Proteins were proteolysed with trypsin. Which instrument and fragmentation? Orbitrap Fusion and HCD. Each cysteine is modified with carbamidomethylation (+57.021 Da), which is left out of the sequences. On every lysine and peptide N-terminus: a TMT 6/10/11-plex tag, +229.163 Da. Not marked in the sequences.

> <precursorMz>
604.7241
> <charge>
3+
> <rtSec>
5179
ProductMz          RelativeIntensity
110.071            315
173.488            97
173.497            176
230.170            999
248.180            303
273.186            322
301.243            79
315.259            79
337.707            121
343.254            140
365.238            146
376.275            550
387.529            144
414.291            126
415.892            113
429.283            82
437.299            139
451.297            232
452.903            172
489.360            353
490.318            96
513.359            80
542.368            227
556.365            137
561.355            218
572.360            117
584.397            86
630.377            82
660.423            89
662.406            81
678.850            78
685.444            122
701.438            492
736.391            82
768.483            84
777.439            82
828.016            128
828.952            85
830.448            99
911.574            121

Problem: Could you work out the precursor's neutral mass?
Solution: Taking the proton mass 1.00728 off the m/z and then multiplying by 3 gives 1811.150 Da.

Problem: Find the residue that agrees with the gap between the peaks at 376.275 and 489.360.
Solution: They sit 113.085 apart, and that matches leucine or isoleucine (L/I) (residue mass 113.084).

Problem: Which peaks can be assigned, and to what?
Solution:
m/z 376.28: y1
m/z 489.36: y2
m/z 701.44: y4
m/z 911.57: y6
m/z 685.44: y8++
m/z 451.30: b4++
m/z 556.37: b6++
m/z 662.41: b8++
m/z 301.24: a1
m/z 230.17: whole tag

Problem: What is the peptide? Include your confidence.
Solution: VNKTPIPDLK
Confidence in the match: very high, 99%

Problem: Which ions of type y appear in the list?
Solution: y1, y2, y4, y6 and y8.

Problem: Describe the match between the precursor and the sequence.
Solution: The error is +0.9 ppm relative to the theoretical m/z of 604.7236.

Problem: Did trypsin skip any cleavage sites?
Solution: Missed sites: 1, after K3.

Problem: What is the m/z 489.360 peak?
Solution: The ion y2 accounts for m/z 489.360: the last 2 residues (LK), charge 1+.